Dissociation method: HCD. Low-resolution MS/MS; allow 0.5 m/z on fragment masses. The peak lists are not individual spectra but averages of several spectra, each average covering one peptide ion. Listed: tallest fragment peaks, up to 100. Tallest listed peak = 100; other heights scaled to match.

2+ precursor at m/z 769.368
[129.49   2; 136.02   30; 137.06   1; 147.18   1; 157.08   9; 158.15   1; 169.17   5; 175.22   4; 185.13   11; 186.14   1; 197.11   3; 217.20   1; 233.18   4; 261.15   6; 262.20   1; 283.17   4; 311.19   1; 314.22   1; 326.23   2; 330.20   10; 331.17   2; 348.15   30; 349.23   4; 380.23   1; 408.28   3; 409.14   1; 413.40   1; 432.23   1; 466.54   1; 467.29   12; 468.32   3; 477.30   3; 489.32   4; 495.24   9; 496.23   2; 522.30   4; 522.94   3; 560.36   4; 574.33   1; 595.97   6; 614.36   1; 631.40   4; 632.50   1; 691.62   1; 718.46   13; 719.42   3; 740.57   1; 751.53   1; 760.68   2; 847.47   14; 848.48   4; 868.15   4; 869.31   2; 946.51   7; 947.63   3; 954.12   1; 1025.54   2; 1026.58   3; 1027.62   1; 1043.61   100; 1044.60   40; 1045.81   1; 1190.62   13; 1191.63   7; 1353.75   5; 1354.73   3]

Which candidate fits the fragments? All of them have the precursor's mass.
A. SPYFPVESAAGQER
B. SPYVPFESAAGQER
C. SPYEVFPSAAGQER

The answer is A, SPYFPVESAAGQER.

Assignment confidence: confident
Identified fragments: [(136.02, "imm(Y)"), (157.08, "a2 or y1-H2O"), (175.22, "y1"), (185.13, "b2"), (330.20, "b3-H2O"), (348.15, "b3"), (467.29, "a4"), (477.30, "b4-H2O"), (489.32, "y4"), (495.24, "b4"), (496.23, "b4 13C"), (522.30, "y10^2"), (560.36, "y5"), (595.97, "y11^2"), (631.40, "y6"), (632.50, "y6 13C"), (718.46, "y7"), (719.42, "y7 13C"), (847.47, "y8"), (848.48, "y8 13C"), (946.51, "y9"), (947.63, "y9 13C"), (1025.54, "y10-H2O"), (1026.58, "y10-NH3"), (1027.62, "y10-NH3 13C"), (1043.61, "y10"), (1044.60, "y10 13C"), (1190.62, "y11"), (1191.63, "y11 13C"), (1353.75, "y12"), (1354.73, "y12 13C")]